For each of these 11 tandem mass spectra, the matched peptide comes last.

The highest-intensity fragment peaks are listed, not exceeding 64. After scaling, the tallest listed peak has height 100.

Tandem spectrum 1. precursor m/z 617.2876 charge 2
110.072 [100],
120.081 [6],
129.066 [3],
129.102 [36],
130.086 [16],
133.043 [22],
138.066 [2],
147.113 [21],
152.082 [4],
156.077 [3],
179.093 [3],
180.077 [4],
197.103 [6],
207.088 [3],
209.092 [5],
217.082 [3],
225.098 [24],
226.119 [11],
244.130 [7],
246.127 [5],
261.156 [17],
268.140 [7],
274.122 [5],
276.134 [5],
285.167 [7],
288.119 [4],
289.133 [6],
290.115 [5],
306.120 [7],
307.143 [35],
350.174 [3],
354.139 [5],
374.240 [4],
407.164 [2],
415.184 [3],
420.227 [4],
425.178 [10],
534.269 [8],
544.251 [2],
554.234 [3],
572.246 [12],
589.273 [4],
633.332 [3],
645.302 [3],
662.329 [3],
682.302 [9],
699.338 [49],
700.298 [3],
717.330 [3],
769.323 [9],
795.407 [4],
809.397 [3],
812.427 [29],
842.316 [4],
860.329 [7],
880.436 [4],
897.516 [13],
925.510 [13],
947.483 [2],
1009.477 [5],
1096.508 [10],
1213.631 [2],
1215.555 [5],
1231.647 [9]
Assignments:
y1 +K: 147.11
y2 +N: 261.16
y3 +L: 374.24
y4 +C[Carbamidomethyl]: 534.27
y5 +Q: 662.33
y6 +F: 809.40
y7 +A: 880.44
y8 +E: 1009.48
y9 +S: 1096.51
b2 +HS: 225.10
b3 +E: 354.14
b4 +A: 425.18
b5 +F: 572.25
b6 +Q: 700.30
b7 +C[Carbamidomethyl]: 860.33
y1-H2O: 129.10
y1-NH3: 130.09
y2-NH3: 244.13
y5-NH3: 645.30
b2-H2O: 207.09
b4-H2O: 407.16
b5-H2O: 554.23
a2: 197.10
a5: 544.25
internal SE: 217.08
internal C[Carbamidomethyl]L-CO: 246.13
internal C[Carbamidomethyl]L: 274.12
internal FQ: 276.13
internal SEA: 288.12
imm H: 110.07
imm F: 120.08
imm C(cam): 133.04
Best hit: HSEAFQC[Carbamidomethyl]LNK (confident)

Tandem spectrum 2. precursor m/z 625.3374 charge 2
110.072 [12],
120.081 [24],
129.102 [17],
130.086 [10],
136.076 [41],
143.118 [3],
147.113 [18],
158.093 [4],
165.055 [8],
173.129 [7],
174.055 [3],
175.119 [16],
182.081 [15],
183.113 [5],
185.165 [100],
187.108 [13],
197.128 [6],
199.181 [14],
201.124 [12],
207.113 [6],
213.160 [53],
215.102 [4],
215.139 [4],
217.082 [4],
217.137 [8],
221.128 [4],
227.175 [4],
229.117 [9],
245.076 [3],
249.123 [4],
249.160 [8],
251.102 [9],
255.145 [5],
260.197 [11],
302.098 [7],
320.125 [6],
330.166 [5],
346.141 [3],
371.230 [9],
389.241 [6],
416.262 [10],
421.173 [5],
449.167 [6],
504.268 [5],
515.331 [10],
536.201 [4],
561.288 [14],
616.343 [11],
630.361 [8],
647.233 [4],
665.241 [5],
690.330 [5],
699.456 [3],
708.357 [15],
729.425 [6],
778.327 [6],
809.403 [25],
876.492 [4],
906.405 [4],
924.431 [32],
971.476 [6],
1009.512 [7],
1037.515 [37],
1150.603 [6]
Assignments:
y1 +K: 147.11
y2 +I: 260.20
y3 +E: 389.24
y4 +D: 504.27
y5 +G: 561.29
y6 +F: 708.36
y7 +T: 809.40
y8 +D: 924.43
y9 +L: 1037.52
y10 +L: 1150.60
b2 +VL: 213.16
y1-H2O: 129.10
y1-NH3: 130.09
y3-H2O: 371.23
a2: 185.17
internal LL-CO: 199.18
internal LD-CO: 201.12
internal DT: 217.08
internal TF-CO: 221.13
internal LL: 227.18
internal LD: 229.12
internal DE: 245.08
internal TF: 249.12
internal GDE: 302.10
internal FGD: 320.13
internal LDT: 330.17
internal DTFG: 421.17
internal FGDE: 449.17
imm F: 120.08
Best hit: VLLDTFGDEIK (confident)

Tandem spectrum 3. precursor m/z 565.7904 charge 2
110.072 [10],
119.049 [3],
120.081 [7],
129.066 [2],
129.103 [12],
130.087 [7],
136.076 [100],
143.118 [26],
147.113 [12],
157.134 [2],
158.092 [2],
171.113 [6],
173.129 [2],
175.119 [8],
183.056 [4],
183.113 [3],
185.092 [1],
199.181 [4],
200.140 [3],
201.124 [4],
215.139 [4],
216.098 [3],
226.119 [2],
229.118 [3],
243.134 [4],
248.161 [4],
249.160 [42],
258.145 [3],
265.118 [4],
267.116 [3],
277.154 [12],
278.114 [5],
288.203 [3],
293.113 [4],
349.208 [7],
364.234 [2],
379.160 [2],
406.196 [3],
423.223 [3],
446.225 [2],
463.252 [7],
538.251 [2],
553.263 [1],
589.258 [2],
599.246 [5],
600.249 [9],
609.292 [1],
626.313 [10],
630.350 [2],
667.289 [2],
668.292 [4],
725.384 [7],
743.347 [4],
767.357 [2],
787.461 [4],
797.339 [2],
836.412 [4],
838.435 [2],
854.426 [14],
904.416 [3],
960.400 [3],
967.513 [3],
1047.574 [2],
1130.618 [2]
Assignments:
y1 +K: 147.11
y2 +T: 248.16
y3 +T: 349.21
y4 +N: 463.25
y5 +Y: 626.31
y6 +V: 725.38
y7 +E: 854.43
y8 +L: 967.51
b2 +YL: 277.15
b3 +E: 406.20
y1-H2O: 129.10
y1-NH3: 130.09
y4-NH3: 446.23
y5-NH3: 609.29
y7-H2O: 836.41
a2: 249.16
internal EV-CO: 201.12
internal LE-CO: 215.14
internal NT: 216.10
internal EV: 229.12
internal LE: 243.13
internal YN: 278.11
internal YNT: 379.16
imm Y: 136.08
Best hit: YLEVYNTTK (confident)

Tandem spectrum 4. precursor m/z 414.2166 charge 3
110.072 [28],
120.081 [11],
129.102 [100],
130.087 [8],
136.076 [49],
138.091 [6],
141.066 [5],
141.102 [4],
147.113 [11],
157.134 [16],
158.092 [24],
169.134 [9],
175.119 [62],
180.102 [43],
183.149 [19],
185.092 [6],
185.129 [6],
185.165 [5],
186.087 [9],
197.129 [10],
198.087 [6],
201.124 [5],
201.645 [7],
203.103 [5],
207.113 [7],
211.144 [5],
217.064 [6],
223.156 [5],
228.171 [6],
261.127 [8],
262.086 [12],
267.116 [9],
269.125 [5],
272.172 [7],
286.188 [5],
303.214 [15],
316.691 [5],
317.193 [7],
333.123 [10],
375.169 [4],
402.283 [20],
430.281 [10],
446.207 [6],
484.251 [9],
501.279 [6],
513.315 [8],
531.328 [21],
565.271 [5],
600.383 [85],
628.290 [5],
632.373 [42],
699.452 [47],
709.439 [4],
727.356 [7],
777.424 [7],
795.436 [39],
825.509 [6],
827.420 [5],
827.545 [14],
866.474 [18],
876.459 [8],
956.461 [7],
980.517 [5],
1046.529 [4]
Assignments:
y1 +R: 175.12
y2 +K: 303.21
y3 +V: 402.28
y3++: 201.65
y4 +E: 531.33
y5 +T: 632.37
y5++: 316.69
y6 +Y: 795.44
y7 +A: 866.47
y8 +N: 980.52
b2 +LM[Oxidation]: 261.13
b3 +N: 375.17
b4 +A: 446.21
y1-NH3: 158.09
y2-NH3: 286.19
y4-H2O: 513.32
y6-H2O: 777.42
b2-CH4SO: 197.13
internal M[Oxidation]NA: 333.12
imm Y: 136.08
Best hit: LM[Oxidation]NAYTEVKR (confident)

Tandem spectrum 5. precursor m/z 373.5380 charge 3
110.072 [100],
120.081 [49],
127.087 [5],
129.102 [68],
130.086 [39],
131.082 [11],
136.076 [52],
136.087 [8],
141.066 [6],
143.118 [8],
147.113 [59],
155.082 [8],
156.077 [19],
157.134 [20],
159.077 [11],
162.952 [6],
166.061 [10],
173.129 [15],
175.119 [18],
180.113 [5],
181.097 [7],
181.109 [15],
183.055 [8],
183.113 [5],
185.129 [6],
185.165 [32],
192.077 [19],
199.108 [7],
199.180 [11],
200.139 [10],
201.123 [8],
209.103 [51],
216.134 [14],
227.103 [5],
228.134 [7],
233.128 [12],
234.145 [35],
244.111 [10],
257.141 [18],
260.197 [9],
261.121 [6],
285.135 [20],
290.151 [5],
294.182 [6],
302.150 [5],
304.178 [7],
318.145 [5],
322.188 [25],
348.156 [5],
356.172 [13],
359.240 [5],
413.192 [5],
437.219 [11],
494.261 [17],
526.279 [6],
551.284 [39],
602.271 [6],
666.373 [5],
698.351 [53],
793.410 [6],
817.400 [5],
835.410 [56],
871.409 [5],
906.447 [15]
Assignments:
y1 +K: 147.11
y2 +S: 234.15
y3++ +Y: 199.11
y4 +P: 494.26
y5 +G: 551.28
y6 +F: 698.35
y7 +H: 835.41
y8 +A: 906.45
y1-H2O: 129.10
y1-NH3: 130.09
y2-H2O: 216.13
y7-H2O: 817.40
a2: 185.17
internal GP-CO: 127.09
internal GP: 155.08
internal LA-CO: 157.13
internal AH-CO: 181.11
internal LA: 185.13
internal AH: 209.10
internal PY-CO: 233.13
internal HF-CO: 257.14
internal PY: 261.12
internal HF: 285.14
internal FGP: 302.15
internal GPY: 318.15
internal LAH: 322.19
internal PYS: 348.16
internal AHF: 356.17
internal AHFG: 413.19
imm H: 110.07
imm F: 120.08
imm Y: 136.08
Best hit: VLAHFGPYSK (confident)

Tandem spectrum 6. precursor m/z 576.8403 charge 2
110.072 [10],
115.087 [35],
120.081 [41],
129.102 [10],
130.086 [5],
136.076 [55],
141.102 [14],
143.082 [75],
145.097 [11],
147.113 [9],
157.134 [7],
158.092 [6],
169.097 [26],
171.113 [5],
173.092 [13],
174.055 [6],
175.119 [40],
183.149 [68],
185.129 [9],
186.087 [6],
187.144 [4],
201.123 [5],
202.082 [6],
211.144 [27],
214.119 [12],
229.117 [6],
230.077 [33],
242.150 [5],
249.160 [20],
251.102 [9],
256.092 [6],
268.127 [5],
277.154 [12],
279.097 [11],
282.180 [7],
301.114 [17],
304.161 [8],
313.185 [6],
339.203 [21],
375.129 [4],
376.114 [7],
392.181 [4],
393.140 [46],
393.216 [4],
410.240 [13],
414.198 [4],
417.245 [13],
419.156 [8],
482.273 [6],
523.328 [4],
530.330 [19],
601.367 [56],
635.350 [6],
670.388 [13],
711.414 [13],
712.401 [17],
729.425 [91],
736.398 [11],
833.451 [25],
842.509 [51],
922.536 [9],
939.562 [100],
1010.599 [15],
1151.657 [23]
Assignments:
y1 +R: 175.12
y2 +E: 304.16
y3 +L: 417.25
y4 +L: 530.33
y5 +A: 601.37
y6 +Q: 729.43
y7 +L: 842.51
y8 +P: 939.56
y9 +A: 1010.60
b2 +AA: 143.08
b3 +A: 214.12
y1-NH3: 158.09
y6-H2O: 711.41
y6-NH3: 712.40
y8-NH3: 922.54
a2: 115.09
internal AP-CO: 141.10
internal AL-CO: 157.13
internal AP: 169.10
internal PL-CO: 183.15
internal AL: 185.13
internal PL: 211.14
internal LQ: 242.15
internal APL: 282.18
internal LQA: 313.19
internal PLQ: 339.20
internal APLQ: 410.24
internal PLQAL: 523.33
Best hit: AAAPLQALLER (confident)

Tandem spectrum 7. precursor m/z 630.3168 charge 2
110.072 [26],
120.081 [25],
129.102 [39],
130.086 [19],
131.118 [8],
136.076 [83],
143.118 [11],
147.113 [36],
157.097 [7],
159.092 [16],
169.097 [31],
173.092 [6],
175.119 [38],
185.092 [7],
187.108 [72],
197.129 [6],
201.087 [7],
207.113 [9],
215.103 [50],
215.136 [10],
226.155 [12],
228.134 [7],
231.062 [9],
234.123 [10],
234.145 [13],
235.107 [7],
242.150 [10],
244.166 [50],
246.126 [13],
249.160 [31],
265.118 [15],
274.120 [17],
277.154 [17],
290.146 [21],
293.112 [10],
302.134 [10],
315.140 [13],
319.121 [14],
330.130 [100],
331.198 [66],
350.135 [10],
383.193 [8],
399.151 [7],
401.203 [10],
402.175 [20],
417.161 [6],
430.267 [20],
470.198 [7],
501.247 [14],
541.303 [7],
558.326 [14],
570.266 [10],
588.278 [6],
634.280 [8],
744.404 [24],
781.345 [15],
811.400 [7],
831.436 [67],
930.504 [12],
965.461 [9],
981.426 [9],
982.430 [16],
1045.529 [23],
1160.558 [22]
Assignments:
y1 +K: 147.11
y2 +P: 244.17
y3 +S: 331.20
y4 +V: 430.27
y5 +Q: 558.33
y6 +W: 744.40
y7 +S: 831.44
y8 +V: 930.50
y9 +D: 1045.53
y10 +D: 1160.56
b2 +VD: 215.10
b3 +D: 330.13
y1-H2O: 129.10
y1-NH3: 130.09
y2-H2O: 226.16
y5-NH3: 541.30
a2: 187.11
a3: 302.13
internal SP-CO: 157.10
internal SP: 185.09
internal QV: 228.13
internal DD: 231.06
internal SW: 274.12
internal SWQ: 402.18
internal DDVS: 417.16
internal VSWQ: 501.25
imm W: 159.09
Best hit: VDDVSWQVSPK (confident)

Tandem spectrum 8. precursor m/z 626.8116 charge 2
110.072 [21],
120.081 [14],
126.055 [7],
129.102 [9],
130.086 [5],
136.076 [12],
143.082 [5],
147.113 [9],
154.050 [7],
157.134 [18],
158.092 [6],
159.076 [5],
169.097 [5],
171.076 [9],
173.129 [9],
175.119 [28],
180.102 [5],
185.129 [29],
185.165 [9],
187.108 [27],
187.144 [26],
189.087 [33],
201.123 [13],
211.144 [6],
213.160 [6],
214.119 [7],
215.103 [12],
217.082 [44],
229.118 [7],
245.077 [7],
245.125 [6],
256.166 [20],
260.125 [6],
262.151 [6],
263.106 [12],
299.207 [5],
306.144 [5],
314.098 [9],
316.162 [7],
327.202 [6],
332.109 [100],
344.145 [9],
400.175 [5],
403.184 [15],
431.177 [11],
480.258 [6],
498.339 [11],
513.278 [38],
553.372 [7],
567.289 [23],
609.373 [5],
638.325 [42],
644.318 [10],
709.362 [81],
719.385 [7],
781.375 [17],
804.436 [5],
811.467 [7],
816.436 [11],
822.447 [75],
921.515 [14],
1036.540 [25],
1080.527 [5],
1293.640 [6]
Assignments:
y1 +R: 175.12
y2 +S: 262.15
y4 +FA: 480.26
y5 +S: 567.29
y6 +A: 638.33
y7 +A: 709.36
y8 +L: 822.45
y9 +V: 921.52
y10 +D: 1036.54
b2 +SE: 217.08
b3 +D: 332.11
b4 +V: 431.18
y1-NH3: 158.09
y2-NH3: 245.13
y3-NH3: 316.16
y8-H2O: 804.44
b3-H2O: 314.10
a2: 189.09
a4: 403.18
internal AA: 143.08
internal LA-CO: 157.13
internal AS: 159.08
internal LA: 185.13
internal VL-CO: 185.17
internal DV-CO: 187.11
internal VL: 213.16
internal DV: 215.10
internal ED: 245.08
internal LAA: 256.17
internal ASF: 306.14
internal EDV: 344.15
imm F: 120.08
Best hit: SEDVLAASFASR (confident)

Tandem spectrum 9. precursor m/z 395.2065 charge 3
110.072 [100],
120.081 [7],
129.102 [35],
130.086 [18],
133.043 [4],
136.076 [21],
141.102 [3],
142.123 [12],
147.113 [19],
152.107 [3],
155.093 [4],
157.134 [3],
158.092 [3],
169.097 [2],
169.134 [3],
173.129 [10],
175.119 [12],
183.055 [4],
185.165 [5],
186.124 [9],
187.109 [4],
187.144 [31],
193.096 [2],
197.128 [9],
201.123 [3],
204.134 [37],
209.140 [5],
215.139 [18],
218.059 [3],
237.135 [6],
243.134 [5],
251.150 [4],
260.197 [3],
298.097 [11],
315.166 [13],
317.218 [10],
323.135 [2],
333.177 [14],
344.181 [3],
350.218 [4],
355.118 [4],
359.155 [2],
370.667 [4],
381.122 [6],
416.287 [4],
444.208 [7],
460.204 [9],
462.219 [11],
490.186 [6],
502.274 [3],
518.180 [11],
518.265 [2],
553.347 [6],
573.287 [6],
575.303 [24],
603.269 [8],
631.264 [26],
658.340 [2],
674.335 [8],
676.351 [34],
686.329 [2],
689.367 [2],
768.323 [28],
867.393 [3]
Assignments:
y1 +K: 147.11
y2 +G: 204.13
y3 +I: 317.22
y4 +V: 416.29
y5 +H: 553.35
b2 +HC[Carbamidomethyl]: 298.10
b3 +G: 355.12
b4 +Y: 518.18
b5 +L: 631.26
b6 +H: 768.32
b7 +V: 867.39
y1-H2O: 129.10
y1-NH3: 130.09
y2-H2O: 186.12
y2-NH3: 187.11
a4: 490.19
a5: 603.27
internal HV-CO: 209.14
internal C[Carbamidomethyl]G: 218.06
internal HV: 237.14
internal LH: 251.15
internal LHV: 350.22
internal C[Carbamidomethyl]GY: 381.12
imm H: 110.07
imm C(cam): 133.04
imm Y: 136.08
Best hit: HC[Carbamidomethyl]GYLHVIGK (confident)

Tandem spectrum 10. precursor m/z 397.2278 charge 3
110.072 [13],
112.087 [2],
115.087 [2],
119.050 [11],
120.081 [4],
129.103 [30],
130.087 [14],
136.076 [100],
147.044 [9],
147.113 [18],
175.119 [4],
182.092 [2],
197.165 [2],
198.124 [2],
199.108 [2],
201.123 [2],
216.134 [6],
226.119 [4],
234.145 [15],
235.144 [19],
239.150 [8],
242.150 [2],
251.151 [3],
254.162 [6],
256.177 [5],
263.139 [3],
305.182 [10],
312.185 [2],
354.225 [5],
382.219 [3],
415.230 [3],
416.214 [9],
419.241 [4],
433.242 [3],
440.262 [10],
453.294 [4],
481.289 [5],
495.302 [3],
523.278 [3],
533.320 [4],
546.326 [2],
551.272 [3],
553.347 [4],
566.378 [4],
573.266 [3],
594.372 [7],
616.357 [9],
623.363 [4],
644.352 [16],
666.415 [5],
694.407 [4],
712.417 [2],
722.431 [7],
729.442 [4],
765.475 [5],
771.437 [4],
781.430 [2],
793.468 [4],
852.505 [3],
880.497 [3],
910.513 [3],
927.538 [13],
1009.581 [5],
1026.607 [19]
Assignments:
y1 +K: 147.11
y2 +S: 234.15
y3 +A: 305.18
y4 +Q: 433.24
y5 +I: 546.33
y7 +PQ: 771.44
y8 +R: 927.54
y9 +V: 1026.61
b2 +YV: 263.14
b3 +R: 419.24
b5 +PQ: 644.35
y1-H2O: 129.10
y1-NH3: 130.09
y2-H2O: 216.13
y4-H2O: 415.23
y4-NH3: 416.21
y8-NH3: 910.51
y9-NH3: 1009.58
a2: 235.14
a5: 616.36
internal PQ-CO: 198.12
internal PQ: 226.12
internal QI: 242.15
internal RP: 254.16
internal VR: 256.18
internal RPQ: 382.22
internal VRPQ: 481.29
internal RPQI: 495.30
imm R-NH3: 112.09
imm Y: 136.08
Best hit: YVRPQIQASK (confident)

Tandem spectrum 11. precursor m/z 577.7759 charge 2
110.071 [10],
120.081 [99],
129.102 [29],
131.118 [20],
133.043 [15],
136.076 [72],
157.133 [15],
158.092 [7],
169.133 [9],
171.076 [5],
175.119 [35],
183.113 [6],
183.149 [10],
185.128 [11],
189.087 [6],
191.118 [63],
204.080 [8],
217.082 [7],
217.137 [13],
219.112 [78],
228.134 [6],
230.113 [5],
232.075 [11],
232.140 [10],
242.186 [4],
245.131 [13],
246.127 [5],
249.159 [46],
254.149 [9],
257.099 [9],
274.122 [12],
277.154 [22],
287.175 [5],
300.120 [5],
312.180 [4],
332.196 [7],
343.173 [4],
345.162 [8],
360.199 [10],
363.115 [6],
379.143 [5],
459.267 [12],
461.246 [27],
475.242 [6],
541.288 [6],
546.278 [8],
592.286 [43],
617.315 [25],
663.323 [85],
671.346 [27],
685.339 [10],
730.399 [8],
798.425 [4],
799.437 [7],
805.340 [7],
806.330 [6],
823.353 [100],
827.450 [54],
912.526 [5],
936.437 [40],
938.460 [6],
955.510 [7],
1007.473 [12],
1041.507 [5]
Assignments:
y1 +R: 175.12
y2 +G: 232.14
y3 +Q: 360.20
y4 +T: 461.25
y5 +M: 592.29
y6 +A: 663.32
y7 +C[Carbamidomethyl]: 823.35
y8 +L: 936.44
y9 +A: 1007.47
b2 +FA: 219.11
b3 +L: 332.20
y1-NH3: 158.09
y3-NH3: 343.17
y7-H2O: 805.34
y7-NH3: 806.33
a2: 191.12
internal AL-CO: 157.13
internal AL: 185.13
internal C[Carbamidomethyl]A-CO: 204.08
internal TQ: 230.11
internal C[Carbamidomethyl]A: 232.08
internal LC[Carbamidomethyl]-CO: 246.13
internal LC[Carbamidomethyl]: 274.12
internal C[Carbamidomethyl]AM: 363.12
imm F: 120.08
imm C(cam): 133.04
Best hit: FALC[Carbamidomethyl]AMTQGR (confident)

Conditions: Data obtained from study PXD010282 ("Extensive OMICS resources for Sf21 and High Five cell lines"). The study's record names Spodoptera frugiperda and Trichoplusia ni. The proteins underwent trypsin digestion. The software merged each recognised isotope cluster into one peak at charge 1.